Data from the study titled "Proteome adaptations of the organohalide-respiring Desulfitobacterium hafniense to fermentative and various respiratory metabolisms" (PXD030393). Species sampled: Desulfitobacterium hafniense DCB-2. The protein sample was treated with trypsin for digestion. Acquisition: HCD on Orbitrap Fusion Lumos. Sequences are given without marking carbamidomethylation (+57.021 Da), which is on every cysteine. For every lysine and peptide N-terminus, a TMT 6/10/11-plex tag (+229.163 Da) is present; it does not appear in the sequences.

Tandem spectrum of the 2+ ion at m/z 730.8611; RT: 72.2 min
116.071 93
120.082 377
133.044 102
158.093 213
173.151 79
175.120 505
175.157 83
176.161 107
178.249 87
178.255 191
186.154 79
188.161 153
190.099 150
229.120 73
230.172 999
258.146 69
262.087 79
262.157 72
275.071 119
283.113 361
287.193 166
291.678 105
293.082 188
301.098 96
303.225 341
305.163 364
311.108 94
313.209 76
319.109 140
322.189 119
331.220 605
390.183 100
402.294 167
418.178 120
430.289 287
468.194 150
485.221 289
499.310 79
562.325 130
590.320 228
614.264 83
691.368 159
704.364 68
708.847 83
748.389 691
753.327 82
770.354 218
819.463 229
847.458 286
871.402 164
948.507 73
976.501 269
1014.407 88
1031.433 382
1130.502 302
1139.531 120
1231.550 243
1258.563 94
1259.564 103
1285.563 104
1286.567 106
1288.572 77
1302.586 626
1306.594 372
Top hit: TVCTGVEM[+31.9898]FR
Posterior probability: 0.90
Elemental formula: C58[13C]4H102N15[15N]O20S2
Precursor error: +5.1 ppm
Explained intensity: 73%
Bond coverage: 9 of 9
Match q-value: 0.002
Protein's organism: Desulfitobacterium hafniense
Precursor neutral mass: 1459.708 Da
Ions assigned: y1 175.120, y2 322.189, y3 485.221, y4 614.264, y6 770.354, y7 871.402, y8 1031.433, y9 1130.502, b1 331.220, b2 430.289, b3 590.320, b4 691.368, b5 748.389, b6 847.458, b7 976.501, b8 1139.531, y1-NH3 158.093, y2-NH3 305.163, y3-NH3 468.194, y6-NH3 753.327, y8-NH3 1014.407, a1 303.225, a2 402.294, a3 562.325, a6 819.463, a7 948.507, int(VE) 229.120, int(TGV) 258.146, int(CT) 262.087, int(EM[+31.9898]-H2O) 275.071, int(M[+31.9898]F-CO) 283.113, int(EM[+31.9898]) 293.082, int(CTG-H2O) 301.098, int(M[+31.9898]F) 311.108, int(CTG) 319.109, int(VCTG) 418.178, Imm-F 120.082, Imm-C(cam) 133.044, tag ion 230.172